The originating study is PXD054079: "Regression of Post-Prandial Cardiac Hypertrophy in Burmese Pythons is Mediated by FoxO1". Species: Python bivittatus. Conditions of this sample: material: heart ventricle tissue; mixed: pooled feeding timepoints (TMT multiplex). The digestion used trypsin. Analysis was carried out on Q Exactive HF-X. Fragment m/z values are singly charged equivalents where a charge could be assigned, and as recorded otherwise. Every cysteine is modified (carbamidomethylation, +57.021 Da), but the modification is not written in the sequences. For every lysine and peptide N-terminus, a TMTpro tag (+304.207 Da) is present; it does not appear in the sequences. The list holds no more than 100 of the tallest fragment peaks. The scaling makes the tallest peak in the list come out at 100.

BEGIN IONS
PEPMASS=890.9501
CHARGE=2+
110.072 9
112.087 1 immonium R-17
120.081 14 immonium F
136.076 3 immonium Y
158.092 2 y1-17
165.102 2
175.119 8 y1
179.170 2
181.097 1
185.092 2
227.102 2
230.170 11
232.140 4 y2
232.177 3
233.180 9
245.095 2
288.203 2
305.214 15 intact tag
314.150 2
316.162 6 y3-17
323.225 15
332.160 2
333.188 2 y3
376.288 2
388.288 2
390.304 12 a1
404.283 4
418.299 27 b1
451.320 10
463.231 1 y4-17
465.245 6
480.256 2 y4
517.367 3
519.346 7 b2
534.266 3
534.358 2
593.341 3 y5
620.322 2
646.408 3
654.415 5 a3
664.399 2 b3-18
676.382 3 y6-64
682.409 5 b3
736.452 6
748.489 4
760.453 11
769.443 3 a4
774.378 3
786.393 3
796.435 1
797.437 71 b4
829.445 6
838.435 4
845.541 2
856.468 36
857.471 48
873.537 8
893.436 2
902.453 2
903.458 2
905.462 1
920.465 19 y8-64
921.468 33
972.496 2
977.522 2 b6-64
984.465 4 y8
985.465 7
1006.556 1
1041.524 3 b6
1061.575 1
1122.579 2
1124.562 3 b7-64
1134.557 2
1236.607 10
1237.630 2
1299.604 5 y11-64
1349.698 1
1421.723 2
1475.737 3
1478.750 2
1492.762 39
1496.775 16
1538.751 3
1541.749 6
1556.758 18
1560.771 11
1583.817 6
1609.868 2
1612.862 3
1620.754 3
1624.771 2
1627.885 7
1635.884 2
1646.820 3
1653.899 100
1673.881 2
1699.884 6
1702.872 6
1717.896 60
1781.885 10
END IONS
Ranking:
  ITYDPM[+15.9949]M[+15.9949]LFTGR (confidence 0.99)
PTMs: oxidation on M6 and oxidation on M7
Cleavages seen: 10 of 11
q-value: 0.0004
Taxon: Python bivittatus
Measured neutral mass: 1779.886 Da
Residues the ladder does not order: P5-M6